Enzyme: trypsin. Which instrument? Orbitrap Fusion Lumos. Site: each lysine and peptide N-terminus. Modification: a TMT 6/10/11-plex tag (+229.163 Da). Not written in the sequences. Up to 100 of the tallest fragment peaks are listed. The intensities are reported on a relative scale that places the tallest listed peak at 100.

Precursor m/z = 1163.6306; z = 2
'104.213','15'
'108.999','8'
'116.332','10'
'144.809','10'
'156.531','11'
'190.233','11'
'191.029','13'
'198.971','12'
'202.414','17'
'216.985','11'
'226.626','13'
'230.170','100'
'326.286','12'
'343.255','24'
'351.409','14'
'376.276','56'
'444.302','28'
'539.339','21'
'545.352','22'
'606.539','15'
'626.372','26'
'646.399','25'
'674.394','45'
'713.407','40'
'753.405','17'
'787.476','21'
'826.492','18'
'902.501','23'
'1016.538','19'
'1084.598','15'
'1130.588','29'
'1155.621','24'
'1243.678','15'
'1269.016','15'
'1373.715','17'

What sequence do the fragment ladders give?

Since the precursor at m/z 1163.6306 has charge 2+, its neutral mass is 2325.247 Da.

y ladder (C-terminus first), start = water + proton (19.018):
y1 376.276: +357.258 = K(+229.16)
y2 539.339: +163.063 = Y
y3 626.372: +87.033 = S
y4 713.407: +87.035 = S
y5 826.492: +113.085 = L/I
Last y ion to MH+: 1499.76 = residues left unassigned

Here is the b series, read from the N-terminus and starting from a proton (1.007):
b1 343.255: +342.248 = L/I with the terminal +229.16
b2 444.302: +101.047 = T
b3 545.352: +101.050 = T
b4 674.394: +129.042 = E
b5 787.476: +113.082 = L/I
b6 902.501: +115.025 = D
b7 1016.538: +114.037 = N
b8 1130.588: +114.050 = N
b9 1243.678: +113.090 = L/I

Between the cleavages of b 1243.678 and y 826.492, by the precursor mass: 257.09 = a gap that could be E + Q

The steps fix LTTELDNNL[gap 257.09]LSSYK, where a mass stands for residues that they leave open. Mass does not tell L from I, so L stands for either.

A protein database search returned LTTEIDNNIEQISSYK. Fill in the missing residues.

EQ weighs 257.101, for the gap of 257.09.
The whole peptide comes to 2325.247 Da, against 2325.247 measured.

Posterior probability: 99%
Matched peaks: {"y1": 376.276, "y2": 539.339, "y3": 626.372, "y4": 713.407, "y5": 826.492, "b1": 343.255, "b2": 444.302, "b3": 545.352, "b4": 674.394, "b5": 787.476, "b6": 902.501, "b7": 1016.538, "b8": 1130.588, "b9": 1243.678, "a4": 646.399, "cleaved tag": 230.170}